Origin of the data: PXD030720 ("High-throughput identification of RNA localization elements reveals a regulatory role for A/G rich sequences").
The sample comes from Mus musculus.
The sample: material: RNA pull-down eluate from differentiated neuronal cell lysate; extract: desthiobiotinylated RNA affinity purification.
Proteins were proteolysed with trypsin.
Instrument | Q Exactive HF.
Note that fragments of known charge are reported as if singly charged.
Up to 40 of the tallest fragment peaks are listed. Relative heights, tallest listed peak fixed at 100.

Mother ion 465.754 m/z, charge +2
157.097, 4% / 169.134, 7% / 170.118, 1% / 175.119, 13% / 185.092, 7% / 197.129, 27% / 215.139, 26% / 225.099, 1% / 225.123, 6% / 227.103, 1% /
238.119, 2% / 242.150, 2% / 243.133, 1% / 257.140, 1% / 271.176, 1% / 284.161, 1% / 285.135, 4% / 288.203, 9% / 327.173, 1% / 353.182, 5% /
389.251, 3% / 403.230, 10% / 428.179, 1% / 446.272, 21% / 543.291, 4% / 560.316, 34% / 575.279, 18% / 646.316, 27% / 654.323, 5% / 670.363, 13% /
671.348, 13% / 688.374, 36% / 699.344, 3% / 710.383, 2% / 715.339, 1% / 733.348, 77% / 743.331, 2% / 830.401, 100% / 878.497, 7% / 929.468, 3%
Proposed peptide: EIQNGTLR (prob. 0.99)
Theoretical neutral mass: 929.4930 Da; Bond coverage: 6 of 7; Protein's organism: Mus musculus; Stretches of unproven order: E1-I2
Annotation: y1 at 175.119; a2 at 215.139; b2-18 at 225.123; b2 at 243.133; y2-17 at 271.176; y2 at 288.203; b3-18 at 353.182; y3 at 389.251; y4 at 446.272; y5-17 at 543.291; y5 at 560.316; y6-18 at 670.363; y6-17 at 671.348; y6 at 688.374